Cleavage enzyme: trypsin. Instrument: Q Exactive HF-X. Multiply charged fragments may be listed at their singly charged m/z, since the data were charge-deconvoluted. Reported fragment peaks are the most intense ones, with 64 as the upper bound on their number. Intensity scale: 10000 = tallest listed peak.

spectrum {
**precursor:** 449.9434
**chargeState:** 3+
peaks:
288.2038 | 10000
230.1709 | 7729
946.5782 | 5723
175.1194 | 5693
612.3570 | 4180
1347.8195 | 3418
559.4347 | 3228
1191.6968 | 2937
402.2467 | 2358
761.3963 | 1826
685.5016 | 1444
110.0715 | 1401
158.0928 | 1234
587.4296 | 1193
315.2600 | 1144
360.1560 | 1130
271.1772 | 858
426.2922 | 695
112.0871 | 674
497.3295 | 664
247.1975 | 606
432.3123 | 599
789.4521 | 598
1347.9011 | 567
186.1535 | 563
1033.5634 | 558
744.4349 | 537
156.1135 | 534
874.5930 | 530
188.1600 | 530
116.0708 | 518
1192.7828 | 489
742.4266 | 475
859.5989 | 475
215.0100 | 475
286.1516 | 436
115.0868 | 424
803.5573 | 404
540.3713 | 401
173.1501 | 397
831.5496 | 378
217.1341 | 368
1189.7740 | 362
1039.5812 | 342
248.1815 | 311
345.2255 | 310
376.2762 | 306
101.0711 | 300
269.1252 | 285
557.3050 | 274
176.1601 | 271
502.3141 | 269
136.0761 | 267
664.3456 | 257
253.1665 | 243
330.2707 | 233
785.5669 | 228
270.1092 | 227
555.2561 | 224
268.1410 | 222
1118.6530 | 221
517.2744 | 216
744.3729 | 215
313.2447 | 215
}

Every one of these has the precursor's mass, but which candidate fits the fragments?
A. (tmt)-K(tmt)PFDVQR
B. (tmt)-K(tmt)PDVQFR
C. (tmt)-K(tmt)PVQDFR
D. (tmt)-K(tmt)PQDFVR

A, i.e. (tmt)-K(tmt)PFDVQR. Looking at matched b and y ions, we get 8 for A, 4 for B, 4 for C and 4 for D.

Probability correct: 0.99
Annotated peaks: {"y1": 175.1194, "y3": 402.2467, "y4": 517.2744, "y5": 664.3456, "y6": 761.3963, "b1": 587.4296, "b3": 831.5496, "b4": 946.5782, "y1-NH3": 158.0928, "y2-NH3": 286.1516, "y6-NH3": 744.3729, "a1": 559.4347, "a3": 803.5573, "parent": 1347.8195, "int(PFD)": 360.1560, "Q immonium": 101.0711, "R-NH3 immonium": 112.0871, "cleaved tag": 230.1709}